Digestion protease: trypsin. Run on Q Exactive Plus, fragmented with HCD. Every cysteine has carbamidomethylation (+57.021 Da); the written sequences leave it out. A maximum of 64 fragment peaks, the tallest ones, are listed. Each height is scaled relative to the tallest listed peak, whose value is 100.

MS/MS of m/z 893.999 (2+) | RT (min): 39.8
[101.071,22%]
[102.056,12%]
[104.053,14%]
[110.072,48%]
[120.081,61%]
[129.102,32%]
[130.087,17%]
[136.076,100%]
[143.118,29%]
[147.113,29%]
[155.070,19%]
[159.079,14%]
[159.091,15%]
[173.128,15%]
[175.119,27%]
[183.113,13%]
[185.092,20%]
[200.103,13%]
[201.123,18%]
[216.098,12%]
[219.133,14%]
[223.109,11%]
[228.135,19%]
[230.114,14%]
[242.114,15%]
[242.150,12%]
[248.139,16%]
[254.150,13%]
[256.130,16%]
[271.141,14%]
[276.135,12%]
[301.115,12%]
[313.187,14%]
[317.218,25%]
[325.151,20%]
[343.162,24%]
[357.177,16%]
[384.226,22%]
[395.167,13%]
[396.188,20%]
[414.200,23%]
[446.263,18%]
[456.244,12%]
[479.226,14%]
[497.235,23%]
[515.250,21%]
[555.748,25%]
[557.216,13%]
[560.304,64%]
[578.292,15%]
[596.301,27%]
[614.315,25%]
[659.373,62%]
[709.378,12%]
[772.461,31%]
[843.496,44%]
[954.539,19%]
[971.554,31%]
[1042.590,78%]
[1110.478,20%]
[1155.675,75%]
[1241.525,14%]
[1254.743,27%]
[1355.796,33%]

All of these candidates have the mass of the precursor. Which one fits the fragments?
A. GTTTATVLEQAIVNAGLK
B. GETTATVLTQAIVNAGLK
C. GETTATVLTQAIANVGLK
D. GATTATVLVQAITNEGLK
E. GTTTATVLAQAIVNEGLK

E; GTTTATVLAQAIVNEGLK.

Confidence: confident, 99%
Labelled peaks: y1 (147.113) | y3 (317.218) | y4 (446.263) | y5 (560.304) | y6 (659.373) | y7 (772.461) | y8 (843.496) | y9 (971.554) | y10 (1042.590) | y11 (1155.675) | y12 (1254.743) | y13 (1355.796) | b2 (159.079) | y1-H2O (129.102) | y1-NH3 (130.087) | b3-H2O (242.114) | b4-H2O (343.162) | b5-H2O (414.200) | b6-H2O (515.250) | b7-H2O (614.315) | int TV-CO (173.128) | int TV-H2O (183.113) | int AQ (200.103) | int TV (201.123) | int AQA (271.141) | int NEG (301.115) | int LAQ (313.187) | int LAQA (384.226) | int IVNE (456.244) | immonium Q (101.071) | immonium E (102.056)